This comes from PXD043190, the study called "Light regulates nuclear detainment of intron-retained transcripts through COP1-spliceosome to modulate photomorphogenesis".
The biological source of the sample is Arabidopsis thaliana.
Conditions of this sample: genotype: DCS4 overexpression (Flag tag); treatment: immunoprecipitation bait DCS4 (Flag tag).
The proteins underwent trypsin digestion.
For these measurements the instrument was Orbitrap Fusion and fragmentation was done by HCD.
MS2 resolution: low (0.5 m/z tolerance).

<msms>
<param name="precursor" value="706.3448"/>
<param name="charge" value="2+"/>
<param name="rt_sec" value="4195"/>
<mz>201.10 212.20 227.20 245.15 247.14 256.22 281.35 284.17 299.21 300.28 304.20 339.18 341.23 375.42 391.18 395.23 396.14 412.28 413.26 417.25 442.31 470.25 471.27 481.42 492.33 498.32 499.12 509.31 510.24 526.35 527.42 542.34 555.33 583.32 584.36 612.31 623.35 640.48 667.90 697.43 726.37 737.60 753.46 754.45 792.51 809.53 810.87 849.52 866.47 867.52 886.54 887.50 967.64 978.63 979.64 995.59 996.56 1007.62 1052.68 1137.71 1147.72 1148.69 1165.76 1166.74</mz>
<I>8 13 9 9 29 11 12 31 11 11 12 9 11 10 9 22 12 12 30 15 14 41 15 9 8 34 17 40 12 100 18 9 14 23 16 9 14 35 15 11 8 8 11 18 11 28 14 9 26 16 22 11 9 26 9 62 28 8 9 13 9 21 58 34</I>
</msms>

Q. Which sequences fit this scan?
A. NPSNLPWGELGID (prob. 99%)

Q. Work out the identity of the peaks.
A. 247.14 y2, 304.20 y3, 417.25 y4, 886.54 y8, 212.20 b2, 299.21 b3, 413.26 b4, 526.35 b5, 623.35 b6, 809.53 b7, 866.47 b8, 995.59 b9, 1165.76 b11, 281.35 b3-H2O, 395.23 b4-H2O, 509.31 b5-NH3, 792.51 b7-NH3, 849.52 b8-NH3, 1147.72 b11-H2O, 1148.69 b11-NH3, 498.32 a5, 697.43 p-H2O^2+, 510.24 b5-NH3 13C, 527.42 b5 13C, 867.52 b8 13C, 887.50 y8 13C, 996.56 b9 13C, 1166.74 b11 13C